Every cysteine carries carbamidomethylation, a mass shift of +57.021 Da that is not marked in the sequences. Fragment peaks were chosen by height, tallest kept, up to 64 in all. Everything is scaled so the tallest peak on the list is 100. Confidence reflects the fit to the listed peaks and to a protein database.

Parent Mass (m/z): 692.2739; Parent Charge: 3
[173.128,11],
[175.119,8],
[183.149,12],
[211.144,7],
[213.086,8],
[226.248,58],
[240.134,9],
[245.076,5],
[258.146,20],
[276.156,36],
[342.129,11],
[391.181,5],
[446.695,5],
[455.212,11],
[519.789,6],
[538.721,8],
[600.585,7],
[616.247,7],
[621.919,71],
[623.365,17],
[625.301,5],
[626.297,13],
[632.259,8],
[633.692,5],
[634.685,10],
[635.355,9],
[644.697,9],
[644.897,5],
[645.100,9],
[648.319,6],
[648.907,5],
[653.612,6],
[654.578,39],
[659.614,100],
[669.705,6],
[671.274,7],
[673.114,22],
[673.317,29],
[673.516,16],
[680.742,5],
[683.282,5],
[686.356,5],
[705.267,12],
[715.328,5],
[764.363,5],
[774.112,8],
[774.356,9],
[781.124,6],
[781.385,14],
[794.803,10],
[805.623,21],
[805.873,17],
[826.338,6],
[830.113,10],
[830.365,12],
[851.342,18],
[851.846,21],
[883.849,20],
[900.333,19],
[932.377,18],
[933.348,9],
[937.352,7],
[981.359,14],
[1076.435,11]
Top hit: LPDEIM(ox)GEDS(ph)DEEKDEK
Certainty: very strong, 99%
Modifications: oxidation on M6 and phosphorylation on S10
Elemental formula: C80H128N19O41PS
Explained intensity: 45%
Precursor neutral mass: 2073.800 Da
Order not shown by the fragments: D3-E4, I5-M6, G7-S10, D11-E12, E13-K14, E16-K17
Peak assignments: {"276.156": "y2", "391.181": "y3", "648.319": "y5", "446.695": "y7²⁺", "680.742": "y11²⁺", "981.359": "y16²⁺", "654.578": "y16³⁺", "211.144": "b2", "455.212": "b4", "715.328": "b6", "900.333": "b15²⁺", "258.146": "y2-H2O", "1076.435": "y9-H3PO4", "538.721": "y9-H3PO4²⁺", "705.267": "y12-H3PO4²⁺", "826.338": "y14-H3PO4²⁺", "883.849": "y15-H3PO4²⁺", "932.377": "y16-H3PO4²⁺", "851.342": "b15-H3PO4²⁺", "183.149": "a2", "659.614": "prec-H3PO4³⁺", "342.129": "int PDE", "851.846": "b15-H3PO4²⁺ 13C"}

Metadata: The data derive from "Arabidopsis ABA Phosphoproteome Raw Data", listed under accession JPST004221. Sampled organism(s): Arabidopsis thaliana. The digest was prepared with trypsin. Run on Q Exactive, fragmented with HCD.